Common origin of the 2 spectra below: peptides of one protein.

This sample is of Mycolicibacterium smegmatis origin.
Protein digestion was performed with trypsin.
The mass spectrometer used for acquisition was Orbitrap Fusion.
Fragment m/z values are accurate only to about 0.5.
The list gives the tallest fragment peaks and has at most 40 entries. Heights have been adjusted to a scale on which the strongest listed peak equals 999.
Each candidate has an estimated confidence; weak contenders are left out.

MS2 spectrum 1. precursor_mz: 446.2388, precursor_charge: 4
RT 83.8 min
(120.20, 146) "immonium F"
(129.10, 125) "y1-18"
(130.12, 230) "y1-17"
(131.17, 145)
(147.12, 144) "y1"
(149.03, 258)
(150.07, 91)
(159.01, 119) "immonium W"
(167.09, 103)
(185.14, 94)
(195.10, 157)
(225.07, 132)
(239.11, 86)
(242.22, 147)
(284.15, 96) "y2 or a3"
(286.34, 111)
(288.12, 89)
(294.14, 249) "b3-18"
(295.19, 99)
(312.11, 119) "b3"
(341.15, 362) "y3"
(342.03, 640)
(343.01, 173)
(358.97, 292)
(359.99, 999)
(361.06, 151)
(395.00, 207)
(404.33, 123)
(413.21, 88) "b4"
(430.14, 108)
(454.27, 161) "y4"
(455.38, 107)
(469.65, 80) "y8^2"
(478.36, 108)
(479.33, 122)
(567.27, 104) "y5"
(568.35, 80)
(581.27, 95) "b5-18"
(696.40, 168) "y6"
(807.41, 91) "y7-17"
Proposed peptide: SSHTWFVLQELLGHK (confidence 99%)

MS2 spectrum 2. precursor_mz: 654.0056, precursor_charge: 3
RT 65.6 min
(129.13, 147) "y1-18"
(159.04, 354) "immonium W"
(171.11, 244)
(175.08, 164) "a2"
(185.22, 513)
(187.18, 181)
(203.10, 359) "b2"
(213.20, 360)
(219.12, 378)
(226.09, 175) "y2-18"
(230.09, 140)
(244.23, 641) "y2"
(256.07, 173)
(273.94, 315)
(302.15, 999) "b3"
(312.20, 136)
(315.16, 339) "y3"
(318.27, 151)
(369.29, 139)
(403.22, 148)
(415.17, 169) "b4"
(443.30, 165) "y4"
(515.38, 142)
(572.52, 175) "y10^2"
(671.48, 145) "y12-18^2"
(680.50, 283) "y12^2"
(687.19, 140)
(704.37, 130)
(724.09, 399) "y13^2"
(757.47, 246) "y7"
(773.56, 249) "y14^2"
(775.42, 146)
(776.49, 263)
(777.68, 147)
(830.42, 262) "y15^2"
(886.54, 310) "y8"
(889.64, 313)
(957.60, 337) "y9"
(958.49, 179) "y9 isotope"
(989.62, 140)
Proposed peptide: SDVLVSTDWAESNLKAPK (confidence 99%)

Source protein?
Putative thiosulfate sulfurtransferase (MSMEG_5789, A0R4C9).

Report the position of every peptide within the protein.
SDVLVSTDWAESNLKAPK (4-21), SSHTWFVLQELLGHK (239-253).

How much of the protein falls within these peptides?
Covered: 33 of 277 residues = 12%.